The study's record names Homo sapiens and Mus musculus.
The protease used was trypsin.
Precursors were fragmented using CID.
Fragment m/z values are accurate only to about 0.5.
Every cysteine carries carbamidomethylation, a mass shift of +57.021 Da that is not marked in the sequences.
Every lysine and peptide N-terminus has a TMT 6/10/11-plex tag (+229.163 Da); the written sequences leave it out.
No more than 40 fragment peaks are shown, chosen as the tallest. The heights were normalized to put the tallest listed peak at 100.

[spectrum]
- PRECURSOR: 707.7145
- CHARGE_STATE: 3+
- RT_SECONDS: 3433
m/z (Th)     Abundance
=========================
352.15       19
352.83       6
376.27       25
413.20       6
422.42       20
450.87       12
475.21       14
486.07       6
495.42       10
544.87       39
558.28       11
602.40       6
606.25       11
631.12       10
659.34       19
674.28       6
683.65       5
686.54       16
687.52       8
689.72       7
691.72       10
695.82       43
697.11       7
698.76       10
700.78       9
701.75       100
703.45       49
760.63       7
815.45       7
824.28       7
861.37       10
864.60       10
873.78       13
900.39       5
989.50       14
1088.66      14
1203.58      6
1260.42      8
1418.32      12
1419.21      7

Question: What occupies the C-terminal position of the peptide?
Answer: Lysine (K).

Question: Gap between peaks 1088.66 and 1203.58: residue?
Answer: The distance between the peaks is 114.92, which fits the residue mass of aspartate (D), 115.03.

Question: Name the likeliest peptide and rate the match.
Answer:
- VSAADSTQVDGGTPMVK, confident, 99%

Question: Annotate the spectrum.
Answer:
376.27,y1
475.21,y2
606.25,y3
703.45,y4
352.15,y4^2+
558.28,b4
989.50,b8
495.42,b8^2+
1088.66,b9
544.87,b9^2+
1203.58,b10
602.40,b10^2+
659.34,b12^2+
824.28,b15^2+
873.78,b16^2+
900.39,y7-H2O
486.07,b8-H2O^2+
700.78,b13-H2O^2+
864.60,b16-H2O^2+
631.12,y10^2+ or b11^2+
861.37,y6 or b7
701.75,prec-H2O^3+